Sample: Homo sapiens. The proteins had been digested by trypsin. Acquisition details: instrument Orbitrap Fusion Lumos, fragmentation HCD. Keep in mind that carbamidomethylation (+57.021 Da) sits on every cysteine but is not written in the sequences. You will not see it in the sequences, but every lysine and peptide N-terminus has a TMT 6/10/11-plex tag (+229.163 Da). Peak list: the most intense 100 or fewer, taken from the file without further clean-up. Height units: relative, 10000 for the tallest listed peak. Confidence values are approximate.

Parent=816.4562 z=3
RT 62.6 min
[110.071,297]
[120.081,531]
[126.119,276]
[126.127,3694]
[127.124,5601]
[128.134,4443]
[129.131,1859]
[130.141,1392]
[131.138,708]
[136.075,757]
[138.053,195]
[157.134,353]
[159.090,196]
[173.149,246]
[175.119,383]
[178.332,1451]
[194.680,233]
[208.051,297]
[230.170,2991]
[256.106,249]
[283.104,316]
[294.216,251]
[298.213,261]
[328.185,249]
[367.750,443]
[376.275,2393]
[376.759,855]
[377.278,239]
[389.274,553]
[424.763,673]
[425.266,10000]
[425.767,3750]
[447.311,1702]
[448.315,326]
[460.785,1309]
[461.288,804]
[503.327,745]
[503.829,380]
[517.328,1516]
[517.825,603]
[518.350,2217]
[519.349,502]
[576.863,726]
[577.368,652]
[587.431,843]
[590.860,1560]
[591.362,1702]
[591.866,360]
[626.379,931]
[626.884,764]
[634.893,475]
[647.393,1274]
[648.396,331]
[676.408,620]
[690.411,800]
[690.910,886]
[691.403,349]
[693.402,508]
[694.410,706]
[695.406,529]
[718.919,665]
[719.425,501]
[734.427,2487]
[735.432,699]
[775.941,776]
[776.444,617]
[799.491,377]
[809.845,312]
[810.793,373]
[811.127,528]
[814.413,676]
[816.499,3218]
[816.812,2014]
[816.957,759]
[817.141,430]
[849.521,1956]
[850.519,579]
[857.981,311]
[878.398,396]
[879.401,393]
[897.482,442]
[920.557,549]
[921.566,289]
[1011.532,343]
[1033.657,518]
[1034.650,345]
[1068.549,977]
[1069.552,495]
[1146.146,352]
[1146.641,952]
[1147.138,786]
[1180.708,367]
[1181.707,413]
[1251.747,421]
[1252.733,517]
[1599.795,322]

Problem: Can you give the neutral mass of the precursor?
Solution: Applying (m/z − 1.00728) × 3 yields 2446.347 Da.

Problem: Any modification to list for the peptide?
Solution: Yes, it bears deamidation on N3.

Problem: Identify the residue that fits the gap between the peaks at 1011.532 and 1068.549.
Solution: The gap is 57.017, which matches glycine (G), residue mass 57.021.

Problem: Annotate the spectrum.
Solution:
| m/z | ion |
|---|---|
| 120.081 | immonium F |
| 126.119 | reporter ion |
| 126.127 | reporter ion |
| 127.124 | reporter ion |
| 128.134 | reporter ion |
| 129.131 | reporter ion |
| 130.141 | reporter ion |
| 131.138 | reporter ion |
| 136.075 | immonium Y |
| 230.170 | whole tag |
| 294.216 | b1 2+ |
| 367.750 | b2 2+ |
| 376.275 | y1 |
| 377.278 | y1 13C |
| 425.266 | b3 2+ |
| 425.767 | b3 2+ 13C |
| 447.311 | y2 |
| 448.315 | y2 13C |
| 460.785 | b4 2+ |
| 461.288 | b4 2+ 13C |
| 517.328 | b5 2+ |
| 517.825 | b5 2+ 13C |
| 518.350 | y3 |
| 519.349 | y3 13C |
| 587.431 | b1 |
| 590.860 | b6 2+ |
| 591.362 | b6 2+ 13C |
| 591.866 | b6 2+ 13C2 |
| 626.379 | b7 2+ |
| 626.884 | b7 2+ 13C |
| 647.393 | y4 |
| 648.396 | y4 13C |
| 690.411 | b8 2+ |
| 690.910 | b8 2+ 13C |
| 718.919 | b9 2+ |
| 719.425 | b9 2+ 13C |
| 734.427 | y5 |
| 735.432 | y5 13C |
| 775.941 | b10 2+ |
| 776.444 | b10 2+ 13C |
| 810.793 | p-NH3 3+ |
| 811.127 | p-NH3 3+ 13C |
| 849.521 | b3 |
| 850.519 | b3 13C |
| 897.482 | y6 |
| 920.557 | b4 |
| 921.566 | b4 13C |
| 1011.532 | y7 |
| 1033.657 | b5 |
| 1068.549 | y8 |
| 1069.552 | y8 13C |
| 1180.708 | b6 |
| 1181.707 | b6 13C |
| 1251.747 | b7 |

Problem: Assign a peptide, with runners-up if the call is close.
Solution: KFN(deam)ALFAQGNYSEAAK - very strong